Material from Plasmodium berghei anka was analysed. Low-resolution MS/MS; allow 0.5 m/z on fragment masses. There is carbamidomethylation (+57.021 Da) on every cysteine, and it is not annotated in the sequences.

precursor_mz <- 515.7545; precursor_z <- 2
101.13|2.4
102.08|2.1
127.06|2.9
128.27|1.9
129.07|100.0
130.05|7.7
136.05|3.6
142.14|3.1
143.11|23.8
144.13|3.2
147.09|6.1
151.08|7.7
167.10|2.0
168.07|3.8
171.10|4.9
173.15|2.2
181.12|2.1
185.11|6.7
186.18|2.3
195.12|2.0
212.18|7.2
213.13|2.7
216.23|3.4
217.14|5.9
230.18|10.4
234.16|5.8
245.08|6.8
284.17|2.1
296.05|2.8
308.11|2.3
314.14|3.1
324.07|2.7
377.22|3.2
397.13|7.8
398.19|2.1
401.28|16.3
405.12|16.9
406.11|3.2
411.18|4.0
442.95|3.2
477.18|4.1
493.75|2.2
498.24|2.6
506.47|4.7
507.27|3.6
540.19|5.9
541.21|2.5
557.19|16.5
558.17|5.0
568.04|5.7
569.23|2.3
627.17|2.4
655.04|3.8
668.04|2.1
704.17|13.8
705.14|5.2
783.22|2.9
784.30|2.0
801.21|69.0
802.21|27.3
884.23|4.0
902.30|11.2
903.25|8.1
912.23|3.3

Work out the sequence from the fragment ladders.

The precursor has m/z 515.7545 and charge 2+, which gives a neutral mass of 1029.494 Da.

From the C-terminus, the y series, with water plus one proton (19.018) as its origin:
y1 147.09: +128.07 = K/Q
y2 234.16: +87.07 = S
y3 397.13: +162.97 = Y
y4 557.19: +160.06 = C(+57.02)
y5 704.17: +146.98 = F
y6 801.21: +97.04 = P
y7 902.30: +101.09 = T
Gap between the last y ion and the whole peptide (MH+): 128.20 = K/Q

Peptide match KTPFCYSK; calc. mass 1029.495 Da. The steps do not tell K from Q, so the letters chosen there are not shown by the ladders.

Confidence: very strong
Labelled peaks: a1 at 101.13 | y1-H2O at 129.07 | imm Y at 136.05 | y1 at 147.09 | b2-H2O at 212.18 | y2-NH3 at 217.14 | b2 at 230.18 | y2 at 234.16 | y3 at 397.13 | y3 isotope at 398.19 | y6^2 at 401.28 | y4-NH3 at 540.19 | y4-NH3 isotope at 541.21 | y4 at 557.19 | y4 isotope at 558.17 | y5 at 704.17 | y5 isotope at 705.14 | y6-H2O at 783.22 | y6 at 801.21 | y6 isotope at 802.21 | y7 at 902.30 | y7 isotope at 903.25